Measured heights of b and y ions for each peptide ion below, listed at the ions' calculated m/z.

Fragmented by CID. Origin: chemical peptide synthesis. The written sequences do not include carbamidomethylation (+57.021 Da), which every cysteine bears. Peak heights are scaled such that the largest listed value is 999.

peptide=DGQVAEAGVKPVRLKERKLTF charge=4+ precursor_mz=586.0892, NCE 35
166.086 1 y1
173.056 42 b2
222.143 1 y5^3
265.157 11 y6^3
267.134 7 y2
301.114 380 b3
307.855 1 y7^3
332.711 11 y5^2
380.218 4 y3
397.232 5 y6^2
397.584 5 y9^3
400.183 217 b4
430.607 2 y10^3
471.220 38 b5
474.268 1 b14^3
478.246 3 b10^2
505.656 35 y12^3
508.313 8 y4
516.967 9 b15^3
517.821 3 y8^2
538.679 999 y13^3
557.686 352 y14^3
559.981 45 b16^3
576.306 22 b12^2
595.872 1 y9^2
600.262 15 b6
612.015 2 b17^3
645.406 2 y10^2
654.357 7 b13^2
654.713 7 b18^3
664.414 6 y5
671.299 10 b7
692.408 3 b19^3
693.933 175 y11^2
723.767 157 y19^3
728.321 3 b8
742.774 66 y20^3
757.980 46 y12^2
774.946 3 b15^2
793.457 6 y6
807.514 16 y13^2
827.389 6 b9
836.025 25 y14^2
839.468 8 b16^2
871.544 29 y15^2
921.552 1 y7
936.065 9 y16^2
955.484 1 b10
971.583 9 y17^2
1034.636 1 y8
1190.737 1 y9

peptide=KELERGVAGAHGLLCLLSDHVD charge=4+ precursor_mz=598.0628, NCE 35
186.118 3 b3^2
219.462 10 b5^3
233.113 107 y2
243.103 38 y4^2
258.145 32 b2
271.492 35 b7^3
295.171 12 b8^3
314.179 13 b9^3
328.690 33 b5^2
337.858 41 b10^3
343.161 26 y6^2
357.201 42 b6^2
370.172 185 y3
371.229 151 b3
383.544 220 b11^3
399.703 24 y7^2
406.735 53 b7^2
440.246 927 b13^3
442.253 194 b8^2
460.231 73 y12^3
470.764 104 b9^2
477.940 765 b14^3
479.719 141 y8^2
483.910 198 y13^3
485.199 217 y4
506.283 217 b10^2
526.596 198 y15^3
531.284 691 b15^3
536.261 384 y9^2
559.619 296 y16^3
568.979 626 b16^3
572.231 999 y5
574.812 409 b11^2
578.626 174 y17^3
592.803 5 y10^2
603.323 174 b12^2
606.673 98 b17^3
621.313 92 y11^2
630.660 61 y18^3
635.684 202 b18^3
656.373 123 b5
659.865 613 b13^2
673.674 213 y19^3
674.026 213 b19^3
685.315 938 y6
711.369 412 y20^3
713.394 101 b6
716.407 823 b14^2
719.713 959 b20^3
725.361 133 y13^2
789.391 117 y15^2
796.422 795 b15^2
798.399 565 y7
838.925 60 y16^2
852.964 810 b16^2
867.436 46 y17^2
883.500 101 b8
909.506 107 b17^2
940.521 50 b9
945.486 14 y18^2
958.430 495 y8
1011.558 65 b10
1066.549 67 y20^2
1071.514 216 y9
1079.065 3 b20^2
1128.599 7 b21^2
1184.598 17 y10
1205.639 4 b12
1241.620 25 y11
1431.807 2 b14

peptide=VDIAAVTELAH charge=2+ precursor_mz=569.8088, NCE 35
215.103 77 b2
227.114 89 y2
328.187 265 b3
335.182 1 y6^2
340.198 200 y3
370.701 9 y7^2
399.224 316 b4
406.219 1 y8^2
462.761 257 y9^2
469.241 401 y4
470.261 794 b5
520.275 7 y10^2
669.357 978 y6
670.377 472 b7
740.394 999 y7
799.420 97 b8
811.431 789 y8
912.504 89 b9
924.515 336 y9
983.541 59 b10
1039.542 38 y10

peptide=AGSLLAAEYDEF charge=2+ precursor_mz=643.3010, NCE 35
216.098 17 b3
295.129 134 y2
329.182 29 b4
410.156 178 y3
442.266 171 b5
513.303 538 b6
573.219 655 y4
584.340 787 b7
702.262 999 y5
713.383 750 b8
773.299 676 y6
844.336 350 y7
876.446 347 b9
957.420 80 y8
991.473 396 b10
1070.504 56 y9
1120.516 706 b11

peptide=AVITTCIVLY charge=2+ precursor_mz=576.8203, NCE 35
171.113 11 b2
182.081 421 y1
284.197 58 b3
295.165 354 y2
385.245 56 b4
394.234 138 y3
486.292 749 b5
507.318 148 y4
646.323 87 b6
667.348 425 y5
759.407 153 b7
768.396 91 y6
858.475 502 b8
869.444 157 y7
971.559 999 b9
982.528 28 y8